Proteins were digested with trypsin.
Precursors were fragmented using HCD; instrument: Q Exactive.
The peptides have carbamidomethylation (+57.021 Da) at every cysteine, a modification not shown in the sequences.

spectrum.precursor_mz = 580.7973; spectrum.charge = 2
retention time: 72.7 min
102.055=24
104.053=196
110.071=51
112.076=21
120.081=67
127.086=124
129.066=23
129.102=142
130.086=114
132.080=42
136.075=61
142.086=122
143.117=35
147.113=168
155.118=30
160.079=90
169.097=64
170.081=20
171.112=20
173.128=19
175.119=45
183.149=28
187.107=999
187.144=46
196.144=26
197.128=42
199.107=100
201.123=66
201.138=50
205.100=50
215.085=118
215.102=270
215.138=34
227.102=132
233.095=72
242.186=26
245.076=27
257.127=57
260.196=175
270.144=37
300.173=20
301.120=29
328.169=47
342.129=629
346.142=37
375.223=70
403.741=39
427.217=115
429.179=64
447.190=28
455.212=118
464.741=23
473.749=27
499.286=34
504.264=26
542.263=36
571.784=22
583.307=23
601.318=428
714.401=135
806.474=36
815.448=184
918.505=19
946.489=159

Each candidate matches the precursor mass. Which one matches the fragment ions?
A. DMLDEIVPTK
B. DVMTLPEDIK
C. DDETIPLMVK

Choice B (DVMTLPEDIK). A count of matched b and y ions gives 1 for A, 12 for B and 1 for C.

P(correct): 99%
Assignments:
102.055: imm E
104.053: imm M
129.102: y1-H2O
130.086: y1-NH3
147.113: y1
187.107: a2
187.144: int. TL-CO
197.128: int. TL-H2O
199.107: int. PE-CO
205.100: int. MT-CO
215.085: int. MT-H2O
215.102: b2
215.138: int. TL
227.102: int. PE
233.095: int. MT
242.186: y2-H2O
245.076: int. ED
260.196: y2
342.129: int. PED
346.142: b3
375.223: y3
429.179: b4-H2O
447.190: b4
455.212: int. LPED
464.741: y8-H2O²⁺
473.749: y8²⁺
504.264: y4
542.263: b5-H2O
571.784: prec-H2O²⁺
583.307: y5-H2O
601.318: y5
714.401: y6
815.448: y7
946.489: y8